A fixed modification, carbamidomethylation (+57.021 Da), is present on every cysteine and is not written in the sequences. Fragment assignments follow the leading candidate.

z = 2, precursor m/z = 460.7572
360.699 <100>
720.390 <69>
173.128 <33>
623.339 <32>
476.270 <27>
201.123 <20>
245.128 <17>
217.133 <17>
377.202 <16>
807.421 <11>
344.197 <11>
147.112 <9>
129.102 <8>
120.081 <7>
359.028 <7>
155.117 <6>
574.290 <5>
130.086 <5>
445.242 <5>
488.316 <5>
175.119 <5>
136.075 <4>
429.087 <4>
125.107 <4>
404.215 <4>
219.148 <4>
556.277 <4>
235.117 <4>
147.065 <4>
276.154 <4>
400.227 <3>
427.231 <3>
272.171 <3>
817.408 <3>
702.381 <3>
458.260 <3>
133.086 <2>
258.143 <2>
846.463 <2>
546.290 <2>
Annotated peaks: {"y1 +K": 147.112, "y2 +E": 276.154, "y3 +T": 377.202, "y4 +V": 476.270, "y5 +F": 623.339, "y6 +P": 720.390, "y6²⁺": 360.699, "y7 +S": 807.421, "y7²⁺": 404.215, "b2 +LS": 201.123, "b4 +PF": 445.242, "y1-H2O": 129.102, "y1-NH3": 130.086, "y2-H2O": 258.143, "y4-H2O": 458.260, "y6-H2O": 702.381, "b4-H2O": 427.231, "a2": 173.128, "int(PF-CO)": 217.133, "int(PF)": 245.128, "int(PFV)": 344.197, "immonium F": 120.081}
Top candidate: LSPFVTEK
Confidence: 0.99
Modified residues: none | Molecular formula: C43H69N9O13 | Cleavages seen: 7 of 7 | From protein: Pescadillo homolog (PES1, O00541) | Residues: 423-430 | Organism: Homo sapiens | Stretches of unproven order: none

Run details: The sample under study is from Homo sapiens. The method of fragmentation was HCD.